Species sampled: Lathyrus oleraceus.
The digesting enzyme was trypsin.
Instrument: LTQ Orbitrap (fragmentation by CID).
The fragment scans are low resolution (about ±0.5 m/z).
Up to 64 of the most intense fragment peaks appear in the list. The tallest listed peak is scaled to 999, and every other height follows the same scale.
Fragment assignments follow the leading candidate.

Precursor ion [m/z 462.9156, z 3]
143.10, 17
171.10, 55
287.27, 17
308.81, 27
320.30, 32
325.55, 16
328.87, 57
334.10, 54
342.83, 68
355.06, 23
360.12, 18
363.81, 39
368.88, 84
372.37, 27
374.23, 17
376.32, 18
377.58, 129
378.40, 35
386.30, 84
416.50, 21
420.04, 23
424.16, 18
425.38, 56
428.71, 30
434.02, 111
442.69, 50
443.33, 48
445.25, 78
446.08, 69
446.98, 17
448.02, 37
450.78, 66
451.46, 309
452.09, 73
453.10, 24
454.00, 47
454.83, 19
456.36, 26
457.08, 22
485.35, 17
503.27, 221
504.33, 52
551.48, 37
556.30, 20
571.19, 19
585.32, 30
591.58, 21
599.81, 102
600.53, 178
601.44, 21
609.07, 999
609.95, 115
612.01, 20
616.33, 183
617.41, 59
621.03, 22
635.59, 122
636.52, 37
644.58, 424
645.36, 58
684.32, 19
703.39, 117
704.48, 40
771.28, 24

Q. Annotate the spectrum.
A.
503.27  y4
616.33  y5
703.39  y6
551.48  y9^2+
609.07  y10^2+
644.58  y11^2+
171.10  b2
556.30  b5
684.32  b6
342.83  b6^2+
771.28  b7
386.30  b7^2+
442.69  b8^2+
599.81  y10-H2O^2+
635.59  y11-H2O^2+
377.58  b7-H2O^2+ or b7-NH3^2+
504.33  y4 13C
617.41  y5 13C
704.48  y6 13C

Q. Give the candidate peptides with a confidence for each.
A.
1) VADRNQSIEQVK: confident, 99%